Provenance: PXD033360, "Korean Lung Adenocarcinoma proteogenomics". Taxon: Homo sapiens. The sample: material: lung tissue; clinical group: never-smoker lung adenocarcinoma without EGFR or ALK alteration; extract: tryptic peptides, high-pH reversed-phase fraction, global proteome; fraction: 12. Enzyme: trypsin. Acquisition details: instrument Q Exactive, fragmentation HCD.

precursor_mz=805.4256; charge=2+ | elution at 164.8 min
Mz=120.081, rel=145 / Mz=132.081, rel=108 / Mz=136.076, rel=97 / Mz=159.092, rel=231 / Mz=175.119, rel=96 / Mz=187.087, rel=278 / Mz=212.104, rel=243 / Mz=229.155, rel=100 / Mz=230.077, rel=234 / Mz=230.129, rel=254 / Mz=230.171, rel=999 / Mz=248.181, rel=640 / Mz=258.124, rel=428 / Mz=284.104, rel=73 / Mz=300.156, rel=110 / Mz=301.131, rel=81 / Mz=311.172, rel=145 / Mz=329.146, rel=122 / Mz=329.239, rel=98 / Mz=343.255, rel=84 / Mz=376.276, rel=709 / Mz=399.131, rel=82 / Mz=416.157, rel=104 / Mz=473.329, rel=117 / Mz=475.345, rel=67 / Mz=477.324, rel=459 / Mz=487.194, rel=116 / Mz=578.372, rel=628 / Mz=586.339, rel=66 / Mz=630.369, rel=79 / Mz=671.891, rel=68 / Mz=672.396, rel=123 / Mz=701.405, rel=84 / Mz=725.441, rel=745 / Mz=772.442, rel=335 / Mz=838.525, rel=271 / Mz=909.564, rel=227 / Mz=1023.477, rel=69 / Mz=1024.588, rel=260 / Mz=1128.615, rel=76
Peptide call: AWNDVDALFTTK[+229.1629] - almost certain, 99%
Mods: a TMT 6/10/11-plex tag on K12
Calculated monoisotopic mass: 1608.8351 Da
Neutral mass: 1608.837 Da
Order not fixed by the main ion series: A1-W2, N3-D4
Peaks accounted for: 230.171 [cleaved tag]; 725.441 [y4]; 376.276 [y1]; 578.372 [y3]; 477.324 [y2]; 258.124 [b2]; 838.525 [y5]; 1024.588 [y7]; 230.129 [a2]; 230.077 [int ND]; 159.092 [immonium W]; 909.564 [y6]; 120.081 [immonium F]; 329.146 [int NDV]; 487.194 [b4]; 300.156 [int DAL]; 416.157 [int WND]; 301.131 [int WN]